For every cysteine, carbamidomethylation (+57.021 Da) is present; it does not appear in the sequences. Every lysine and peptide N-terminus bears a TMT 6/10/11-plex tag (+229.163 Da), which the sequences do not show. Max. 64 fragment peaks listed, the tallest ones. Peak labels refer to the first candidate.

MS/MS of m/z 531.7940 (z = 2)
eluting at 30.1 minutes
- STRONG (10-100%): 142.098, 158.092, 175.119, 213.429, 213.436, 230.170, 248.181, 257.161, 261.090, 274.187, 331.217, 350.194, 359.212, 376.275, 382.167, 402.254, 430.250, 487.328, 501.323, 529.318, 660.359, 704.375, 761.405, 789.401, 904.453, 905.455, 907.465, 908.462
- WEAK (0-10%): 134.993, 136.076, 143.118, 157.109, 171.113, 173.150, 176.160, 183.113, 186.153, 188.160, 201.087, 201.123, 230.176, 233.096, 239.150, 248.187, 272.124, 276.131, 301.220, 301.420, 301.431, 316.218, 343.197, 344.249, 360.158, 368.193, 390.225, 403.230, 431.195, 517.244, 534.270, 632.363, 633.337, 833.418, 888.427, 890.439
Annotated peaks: 175.119 (y1 +R); 274.187 (y2 +V); 403.230 (y3 +E); 534.270 (y4 +M); 633.337 (y5 +V); 704.375 (y6 +A); 359.212 (b1 +E); 430.250 (b2 +A); 529.318 (b3 +V); 660.359 (b4 +M); 789.401 (b5 +E); 157.109 (y1-H2O); 158.092 (y1-NH3); 257.161 (y2-NH3); 517.244 (y4-NH3); 331.217 (a1); 402.254 (a2); 501.323 (a3); 632.363 (a4); 761.405 (a5); 143.118 (int(AV-CO)); 171.113 (int(AV)); 233.096 (int(ME-CO)); 261.090 (int(ME)); 360.158 (int(VME)); 431.195 (int(AVME)); 230.170 (cleaved tag)
Match: EAVMEVR
Conf.: 99%
Lower-ranked matches: none in contention
Elemental formula: C42[13C]4H80N11[15N]O14S
Monoisotopic mass: 1061.5742 Da
Error: -0.7 ppm
Matched intensity: 67%
Backbone bonds with an ion: 6 of 6
Residues whose order the peaks leave open: none

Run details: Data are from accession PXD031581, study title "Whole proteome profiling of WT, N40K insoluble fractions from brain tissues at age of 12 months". The biological material was derived from Mus musculus. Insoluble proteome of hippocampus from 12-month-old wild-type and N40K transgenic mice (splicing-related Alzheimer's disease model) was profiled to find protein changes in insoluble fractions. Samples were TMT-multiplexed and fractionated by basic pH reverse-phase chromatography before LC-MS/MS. Peptides were produced with trypsin as the protease. Measured on Q Exactive HF (HCD).